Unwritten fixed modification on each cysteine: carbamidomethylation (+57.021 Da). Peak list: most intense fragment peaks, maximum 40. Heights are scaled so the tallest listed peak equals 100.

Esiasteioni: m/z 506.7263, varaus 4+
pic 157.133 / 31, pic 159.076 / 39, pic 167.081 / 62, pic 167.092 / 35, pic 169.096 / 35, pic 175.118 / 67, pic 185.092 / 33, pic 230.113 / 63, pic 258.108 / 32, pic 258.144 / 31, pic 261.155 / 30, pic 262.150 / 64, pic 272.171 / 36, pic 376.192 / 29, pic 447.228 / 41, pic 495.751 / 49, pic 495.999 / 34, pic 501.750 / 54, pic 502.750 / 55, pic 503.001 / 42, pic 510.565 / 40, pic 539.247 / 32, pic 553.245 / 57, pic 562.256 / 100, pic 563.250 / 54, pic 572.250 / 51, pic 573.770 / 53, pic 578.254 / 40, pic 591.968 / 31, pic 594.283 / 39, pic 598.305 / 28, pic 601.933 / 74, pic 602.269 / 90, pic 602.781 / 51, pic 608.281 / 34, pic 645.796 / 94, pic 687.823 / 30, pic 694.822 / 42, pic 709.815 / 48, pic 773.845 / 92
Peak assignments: none made
Possible peptides: unassigned
Measured neutral mass: 2022.876 Da

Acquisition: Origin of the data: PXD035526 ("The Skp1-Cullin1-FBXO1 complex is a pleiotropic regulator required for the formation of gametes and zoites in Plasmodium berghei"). Biological source: Plasmodium berghei anka. Sample conditions: strain: ANKA; extract: anti-HA co-immunoprecipitation.